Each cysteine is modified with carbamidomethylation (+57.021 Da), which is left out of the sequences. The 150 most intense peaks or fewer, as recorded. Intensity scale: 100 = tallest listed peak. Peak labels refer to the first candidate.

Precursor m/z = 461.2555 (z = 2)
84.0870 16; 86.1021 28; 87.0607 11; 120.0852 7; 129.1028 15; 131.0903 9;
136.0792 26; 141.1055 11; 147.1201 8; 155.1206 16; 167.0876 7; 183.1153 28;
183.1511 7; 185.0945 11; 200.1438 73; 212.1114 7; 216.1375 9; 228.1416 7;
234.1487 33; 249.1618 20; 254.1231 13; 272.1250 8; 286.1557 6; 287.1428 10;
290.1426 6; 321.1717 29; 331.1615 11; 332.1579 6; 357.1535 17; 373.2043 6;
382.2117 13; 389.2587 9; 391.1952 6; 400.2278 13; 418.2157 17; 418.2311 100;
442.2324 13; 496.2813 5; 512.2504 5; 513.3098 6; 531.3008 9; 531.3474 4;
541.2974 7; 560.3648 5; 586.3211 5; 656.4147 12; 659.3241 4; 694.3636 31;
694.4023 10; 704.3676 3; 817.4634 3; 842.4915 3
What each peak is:
234.1487  y2 +SK
321.1717  y3 +S
418.2311  y4 +P
531.3008  y5 +L
694.3636  y6 +Y
391.1952  b3 +NLY
129.1028  y1-H2O
216.1375  y2-H2O
513.3098  y5-H2O
272.1250  PSS internal
ID: NLYLPSSK (high)
Modifications: none
Molecular formula: C42H68N10O13
Precursor mass error: -0.3 ppm
Intensity explained: 33%
Backbone bonds with an ion: 5 of 7
Precursor neutral mass: 920.496 Da

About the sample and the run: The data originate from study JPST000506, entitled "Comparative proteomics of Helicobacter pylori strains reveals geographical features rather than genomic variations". Experimental condition: organism: Helicobacter pylori. Cleaved with trypsin.